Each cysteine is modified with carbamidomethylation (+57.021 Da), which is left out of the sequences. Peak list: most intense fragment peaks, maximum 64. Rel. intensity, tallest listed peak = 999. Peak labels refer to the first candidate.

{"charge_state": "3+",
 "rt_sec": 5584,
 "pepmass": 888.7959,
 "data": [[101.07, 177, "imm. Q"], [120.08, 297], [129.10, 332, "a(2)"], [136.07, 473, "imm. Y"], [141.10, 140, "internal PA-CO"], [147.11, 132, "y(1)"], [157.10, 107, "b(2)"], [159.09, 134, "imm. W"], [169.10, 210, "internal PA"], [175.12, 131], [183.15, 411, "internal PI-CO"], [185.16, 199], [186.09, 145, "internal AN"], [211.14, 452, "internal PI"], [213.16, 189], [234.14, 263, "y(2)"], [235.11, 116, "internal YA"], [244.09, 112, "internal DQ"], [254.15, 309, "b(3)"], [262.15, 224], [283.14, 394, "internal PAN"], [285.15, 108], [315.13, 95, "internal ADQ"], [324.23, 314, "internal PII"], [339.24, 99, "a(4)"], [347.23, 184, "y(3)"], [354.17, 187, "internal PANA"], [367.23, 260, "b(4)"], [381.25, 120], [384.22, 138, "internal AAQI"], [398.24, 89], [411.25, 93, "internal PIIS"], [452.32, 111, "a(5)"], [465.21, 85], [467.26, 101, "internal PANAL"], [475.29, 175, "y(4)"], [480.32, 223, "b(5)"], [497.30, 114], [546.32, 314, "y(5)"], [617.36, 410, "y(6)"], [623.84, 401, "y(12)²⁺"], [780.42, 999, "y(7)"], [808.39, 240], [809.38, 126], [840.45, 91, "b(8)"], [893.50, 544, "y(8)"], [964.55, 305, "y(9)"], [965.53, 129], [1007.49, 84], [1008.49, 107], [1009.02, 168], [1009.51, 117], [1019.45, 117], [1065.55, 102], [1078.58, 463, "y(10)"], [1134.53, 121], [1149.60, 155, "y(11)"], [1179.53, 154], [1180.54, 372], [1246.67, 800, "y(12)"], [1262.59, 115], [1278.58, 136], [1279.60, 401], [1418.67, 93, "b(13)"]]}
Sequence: GVPIISWSTYADQPANALYAAQISK
Estimated confidence: confident
Modified residues: none
Formula: C122H186N30O37
Cleavages seen: 17 of 24
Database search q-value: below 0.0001
From protein: Glycosyltransferase (AXG93_2712s1000, A0A176VLZ7)
Residues: 368-392
Residues whose order the peaks leave open: G1-V2, S6-S8, T9-Q13
Likely co-fragmented peptide: IVANVVGDAALFDEWR, charge 2, m/z 887.96; its peaks: 175.12 (y(1)), 213.16 (b(2)), 398.24 (b(4)), 497.30 (b(5)), 1007.49 (y(8)), 1179.53 (y(10))

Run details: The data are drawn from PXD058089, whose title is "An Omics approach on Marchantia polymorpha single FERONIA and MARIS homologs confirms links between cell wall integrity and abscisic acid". The sample derives from Marchantia polymorpha. Sample conditions: run type: fraction series; material: thallus with rhizoids; pooled conditions: Tak-1, Tak-2, Mpfer-1, Mpmri-1; extract: strong cation exchange fractionation; fraction: SCX fraction 8. Enzymatic digestion was performed using trypsin. Instrument = Q Exactive Plus; fragmentation = HCD.